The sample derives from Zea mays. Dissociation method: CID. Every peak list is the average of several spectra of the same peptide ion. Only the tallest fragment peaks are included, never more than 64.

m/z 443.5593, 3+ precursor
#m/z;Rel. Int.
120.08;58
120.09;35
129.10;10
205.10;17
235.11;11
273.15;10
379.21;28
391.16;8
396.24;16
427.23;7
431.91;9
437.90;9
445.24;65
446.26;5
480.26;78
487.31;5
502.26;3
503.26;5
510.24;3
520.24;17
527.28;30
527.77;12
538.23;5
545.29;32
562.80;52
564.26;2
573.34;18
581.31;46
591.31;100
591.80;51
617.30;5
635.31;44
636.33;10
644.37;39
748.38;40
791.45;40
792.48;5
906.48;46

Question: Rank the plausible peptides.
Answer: FGAFDFAKPGSGK
P(correct): 0.99

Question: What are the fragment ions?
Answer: 120.08 [immonium F], 129.10 [y1-18], 205.10 [b2], 273.15 [y3-18], 391.16 [internal GAFD], 396.24 [y8^2], 427.23 [y5-18], 437.90 [precursor-17^3], 445.24 [y5], 510.24 [a5], 520.24 [b5-18], 527.28 [y10^2], 527.77 [y10^2+i], 538.23 [b5], 562.80 [y11^2], 573.34 [y6], 591.31 [y12^2], 591.80 [b12^2], 644.37 [y7], 791.45 [y8], 906.48 [y9]

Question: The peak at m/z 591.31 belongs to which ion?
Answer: The signal at m/z 591.31 is annotated y12^2: the last 12 residues (GAFDFAKPGSGK), charge 2+.

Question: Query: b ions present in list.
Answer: b2, b5 and b12.

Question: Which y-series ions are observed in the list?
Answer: y5, y6, y7, y8, y9, y10, y11 and y12.